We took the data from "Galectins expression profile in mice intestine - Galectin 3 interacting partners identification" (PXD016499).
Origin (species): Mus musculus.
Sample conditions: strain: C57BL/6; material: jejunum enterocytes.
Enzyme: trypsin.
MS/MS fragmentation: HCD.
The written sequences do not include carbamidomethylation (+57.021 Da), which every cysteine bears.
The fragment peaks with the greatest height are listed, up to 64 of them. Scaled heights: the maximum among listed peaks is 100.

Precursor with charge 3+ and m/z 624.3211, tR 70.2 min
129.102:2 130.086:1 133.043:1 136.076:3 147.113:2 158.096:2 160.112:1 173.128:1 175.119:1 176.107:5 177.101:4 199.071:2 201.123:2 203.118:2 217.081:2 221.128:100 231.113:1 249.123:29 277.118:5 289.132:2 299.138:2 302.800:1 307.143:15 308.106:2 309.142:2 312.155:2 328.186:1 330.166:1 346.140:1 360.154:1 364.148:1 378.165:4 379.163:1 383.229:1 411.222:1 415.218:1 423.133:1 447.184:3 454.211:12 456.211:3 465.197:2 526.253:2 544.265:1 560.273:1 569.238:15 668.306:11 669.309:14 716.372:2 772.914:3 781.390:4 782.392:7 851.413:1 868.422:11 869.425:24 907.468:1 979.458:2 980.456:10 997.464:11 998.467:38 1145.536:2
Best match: YYLCLQLRDDIVSGR
Certainty: 60%
Neutral mass: 1869.941 Da
Fragment ions: y1 = 175.119; y12(2+) = 716.372; y13(2+) = 772.914; a2 = 299.138; imm C(cam) = 133.043; imm Y = 136.076
Probable second peptide in the scan: TFESLVDFCK, 2+, precursor 623.29. Ions: y1 = 147.113; b2 = 249.123; y2 = 307.143; b3 = 378.165; y3 = 454.211; b4 = 465.197; y4 = 569.238; y5 = 668.306; y6 = 781.390; y7 = 868.422; y8 = 997.464